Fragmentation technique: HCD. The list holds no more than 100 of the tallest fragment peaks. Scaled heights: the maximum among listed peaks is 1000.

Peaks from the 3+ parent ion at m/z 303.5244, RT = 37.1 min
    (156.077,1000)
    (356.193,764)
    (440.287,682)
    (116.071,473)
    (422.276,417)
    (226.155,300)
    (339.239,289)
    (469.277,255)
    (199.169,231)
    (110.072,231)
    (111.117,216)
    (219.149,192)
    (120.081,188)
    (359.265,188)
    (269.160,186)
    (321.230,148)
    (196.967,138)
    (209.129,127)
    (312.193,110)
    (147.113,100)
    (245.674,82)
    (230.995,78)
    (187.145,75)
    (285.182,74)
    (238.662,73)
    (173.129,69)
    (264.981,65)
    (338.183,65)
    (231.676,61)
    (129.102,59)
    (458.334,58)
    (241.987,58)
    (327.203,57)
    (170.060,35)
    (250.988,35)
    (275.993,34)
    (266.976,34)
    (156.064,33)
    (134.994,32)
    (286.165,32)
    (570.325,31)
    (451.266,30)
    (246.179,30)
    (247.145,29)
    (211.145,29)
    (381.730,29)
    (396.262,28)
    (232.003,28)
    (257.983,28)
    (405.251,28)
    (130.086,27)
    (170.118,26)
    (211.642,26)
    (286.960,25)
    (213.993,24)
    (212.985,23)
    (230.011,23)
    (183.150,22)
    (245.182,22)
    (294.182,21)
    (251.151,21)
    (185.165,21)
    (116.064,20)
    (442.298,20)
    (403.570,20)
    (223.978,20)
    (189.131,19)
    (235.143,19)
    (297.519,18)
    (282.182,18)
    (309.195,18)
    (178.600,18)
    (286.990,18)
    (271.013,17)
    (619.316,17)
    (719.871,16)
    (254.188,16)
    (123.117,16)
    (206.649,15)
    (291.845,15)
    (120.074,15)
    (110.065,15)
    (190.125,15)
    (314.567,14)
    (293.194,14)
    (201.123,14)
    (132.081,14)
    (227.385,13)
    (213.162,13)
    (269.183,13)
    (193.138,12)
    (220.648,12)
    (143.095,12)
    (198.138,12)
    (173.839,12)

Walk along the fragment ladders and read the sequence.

The precursor appears at m/z 303.5244 with charge 3+; its neutral mass is 907.551 Da.

y-ion series, C-terminus onward, starting at 19.018 (water plus a proton):
y1 156.077: +137.059 = H
y2 269.160: +113.083 = L/I
y3 356.193: +87.033 = S
y4 469.277: +113.084 = L/I
y5 570.325: +101.048 = T
MH+ minus the last y ion: 338.23 = a gap (residues unknown)

b ladder from the N-terminus, baseline proton = 1.007:
b2 226.155: +225.148 = maybe K + P; order not shown
b3 339.239: +113.084 = L/I
b4 440.287: +101.048 = T

These singly charged ions give only part of the sequence: [225.148 Da]LTLSLH. L is written for L/I.

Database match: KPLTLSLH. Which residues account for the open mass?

225.148 = KP (calculated 225.148)
Calculated mass 907.549 Da; observed 907.551 Da.

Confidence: 99%
Annotated peaks: imm(H) = 110.072, y1 = 156.077, internal-LS-CO = 173.129, y3++ = 178.600, internal-PL-CO = 183.150, internal-LS = 201.123, b2-NH3 = 209.129, internal-PL = 211.145, b4-H2O++ = 211.642, b4++ = 220.648, b2 = 226.155, y4++ = 235.143, y2-H2O = 251.151, y2 = 269.160, prec-H2O+++ = 297.519, b6-NH3++ = 312.193, b3-H2O = 321.230, y3-H2O = 338.183, b3 = 339.239, y3 = 356.193, y7-H2O++ = 381.730, b4-H2O = 422.276, b4 = 440.287, y4-H2O = 451.266, y4 = 469.277, y5 = 570.325